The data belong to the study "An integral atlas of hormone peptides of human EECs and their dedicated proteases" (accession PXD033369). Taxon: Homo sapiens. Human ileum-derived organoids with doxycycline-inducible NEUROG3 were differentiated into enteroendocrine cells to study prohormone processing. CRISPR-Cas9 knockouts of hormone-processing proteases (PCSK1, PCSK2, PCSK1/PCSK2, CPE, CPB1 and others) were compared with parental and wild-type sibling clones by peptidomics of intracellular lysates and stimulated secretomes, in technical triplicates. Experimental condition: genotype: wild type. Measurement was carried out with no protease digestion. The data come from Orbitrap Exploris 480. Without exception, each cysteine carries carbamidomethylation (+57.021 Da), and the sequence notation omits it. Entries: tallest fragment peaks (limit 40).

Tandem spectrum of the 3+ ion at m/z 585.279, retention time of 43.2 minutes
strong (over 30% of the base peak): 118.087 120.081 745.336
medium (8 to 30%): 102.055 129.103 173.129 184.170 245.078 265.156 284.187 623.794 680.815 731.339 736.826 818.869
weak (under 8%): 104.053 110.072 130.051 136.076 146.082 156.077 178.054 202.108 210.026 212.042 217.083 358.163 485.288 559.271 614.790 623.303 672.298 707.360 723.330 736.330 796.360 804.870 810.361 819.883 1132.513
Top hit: DEINKRTEMENEFV - strong
Theoretical neutral mass: 1752.7989 Da; Bond coverage: 7 of 13; From protein: Keratin, type II cytoskeletal 8 (KRT8, P05787); Location: 181-194; Measured neutral mass: 1752.815 Da; Order not fixed by the main ion series: D1-E2, N4-M9
Ion assignments:
m/z 102.055: immonium E
m/z 104.053: immonium M
m/z 118.087: y1
m/z 120.081: immonium F
m/z 217.083: a2
m/z 245.078: b2
m/z 265.156: y2
m/z 358.163: b3
m/z 559.271: b9++
m/z 614.790: b10-H2O++
m/z 623.794: b10++
m/z 672.298: b11-NH3++
m/z 680.815: b11++
m/z 736.330: b12-H2O++
m/z 736.826: b12-NH3++
m/z 745.336: b12++
m/z 810.361: b13-NH3++
m/z 818.869: b13++